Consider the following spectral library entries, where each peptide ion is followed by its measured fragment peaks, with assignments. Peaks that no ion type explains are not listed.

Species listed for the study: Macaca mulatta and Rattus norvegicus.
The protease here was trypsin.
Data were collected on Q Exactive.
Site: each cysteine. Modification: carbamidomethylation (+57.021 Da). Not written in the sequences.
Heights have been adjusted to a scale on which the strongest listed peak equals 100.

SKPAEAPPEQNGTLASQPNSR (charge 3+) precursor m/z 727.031
175.12 28 y1
216.13 24 b2
298.14 33 internal PAE
324.15 8 internal PPE
369.18 36 internal PAEA
456.22 8 y4-NH3
473.25 73 y4
584.30 25 b6
601.30 18 y5
688.34 82 y6
759.37 100 y7
872.45 42 y8
1030.53 26 y10
How sure: 0.99

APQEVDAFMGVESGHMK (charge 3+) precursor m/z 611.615
129.10 62 y1-H2O
130.09 14 y1-NH3
141.10 14 a2
147.11 20 y1
201.12 15 internal EV-CO
226.12 21 internal PQ
229.12 9 internal EV
251.12 33 internal FM-CO
278.15 11 y2
279.11 11 internal FM
282.12 11 internal SGH
335.65 10 y6-H2O^2+
355.16 28 internal PQE
415.21 12 y3
426.19 12 b4
454.23 31 internal PQEV
472.23 12 y4
525.27 16 b5
559.26 44 y5
640.29 18 b6
670.29 27 y6-H2O
688.31 60 y6
711.33 31 b7
787.38 42 y7
826.38 9 y8-H2O
844.39 100 y8
858.40 26 b8
975.43 29 y9
1046.46 9 b10
1122.51 10 y10
How sure: 0.99

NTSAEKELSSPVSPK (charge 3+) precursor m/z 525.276
129.10 100 y1-H2O
130.09 6 y1-NH3
147.11 13 y1
188.10 29 a2
199.07 10 b2-NH3
216.10 24 b2
226.15 10 y2-H2O
244.16 43 y2
264.16 15 y5^2+
284.16 9 internal SPV
331.20 31 y3
527.32 47 y5
536.30 5 y10^2+
614.35 21 y6
636.34 6 y12^2+
679.86 18 y13^2+
701.38 48 y7
730.38 3 y14^2+
743.32 3 b7-NH3
760.35 6 b7
814.47 20 y8
925.50 4 y9-H2O
943.50 22 y9
1071.60 6 y10
How sure: 0.99

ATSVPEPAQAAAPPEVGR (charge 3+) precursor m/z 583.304
141.10 8 internal PA-CO
145.10 8 a2
155.08 7 b2-H2O
169.10 8 internal PA
173.09 12 b2
175.12 8 y1
199.11 8 internal PE-CO
200.10 6 internal AQ
227.10 15 internal PE
232.14 4 y2
240.13 2 internal AAP
242.11 30 b3-H2O
260.12 4 b3
271.14 4 internal AQA
279.16 6 y5^2+
297.16 29 internal PAQ
314.18 2 y3-NH3
324.16 5 internal PEP
327.68 26 y6^2+
331.20 11 y3
341.18 17 b4-H2O
359.19 3 b4
368.19 10 internal PAQA
395.19 7 internal PEPA
423.22 2 internal VPEP
439.23 8 internal PAQAA
460.25 6 y4
489.76 2 y10-NH3^2+
510.26 8 internal PAQAAA
523.25 10 internal PEPAQ
557.30 28 y5
594.28 10 internal PEPAQA
637.33 7 y6-NH3
654.36 100 y6
725.39 32 y7
796.43 23 y8
867.47 23 y9
881.43 2 b9
995.52 7 y10
1163.61 11 y12
How sure: 0.99